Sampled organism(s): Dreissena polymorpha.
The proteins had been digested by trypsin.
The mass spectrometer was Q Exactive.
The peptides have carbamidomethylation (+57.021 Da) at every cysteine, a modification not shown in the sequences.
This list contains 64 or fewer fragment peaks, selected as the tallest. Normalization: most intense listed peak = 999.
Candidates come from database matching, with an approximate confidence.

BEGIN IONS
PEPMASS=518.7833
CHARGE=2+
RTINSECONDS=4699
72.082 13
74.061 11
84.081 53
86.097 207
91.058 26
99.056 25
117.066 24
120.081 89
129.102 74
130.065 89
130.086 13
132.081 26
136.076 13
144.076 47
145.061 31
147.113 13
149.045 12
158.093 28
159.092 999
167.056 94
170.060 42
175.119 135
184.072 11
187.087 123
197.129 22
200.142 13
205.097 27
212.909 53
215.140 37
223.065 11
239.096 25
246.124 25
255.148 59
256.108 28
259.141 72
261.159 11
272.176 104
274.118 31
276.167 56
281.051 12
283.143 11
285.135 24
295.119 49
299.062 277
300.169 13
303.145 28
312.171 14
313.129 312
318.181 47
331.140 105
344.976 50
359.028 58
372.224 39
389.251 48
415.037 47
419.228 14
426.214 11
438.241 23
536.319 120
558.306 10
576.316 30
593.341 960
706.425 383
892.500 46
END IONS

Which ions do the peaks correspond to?
74.061,imm. T
86.097,imm. L/I
117.066,a2
120.081,imm. F
145.061,b2
158.093,y1-NH3
159.092,imm. W
175.119,y1
197.129,int(LT-H2O)
205.097,int(GF)
215.140,int(LT)
246.124,int(SW-CO)
256.108,int(SW-H2O)
259.141,y2-NH3
261.159,int(FL)
272.176,int(WL-CO)
274.118,int(SW)
276.167,y2
300.169,int(WL)
303.145,a3
313.129,b3-H2O
318.181,int(LGF)
331.140,b3
372.224,y3-NH3
389.251,y3
419.228,int(GFLT)
426.214,b4-H2O
438.241,y7-NH3²⁺
536.319,y4
576.316,y5-NH3
593.341,y5
706.425,y6
892.500,y7

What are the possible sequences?
GSWLGFLTR (firm, 99%)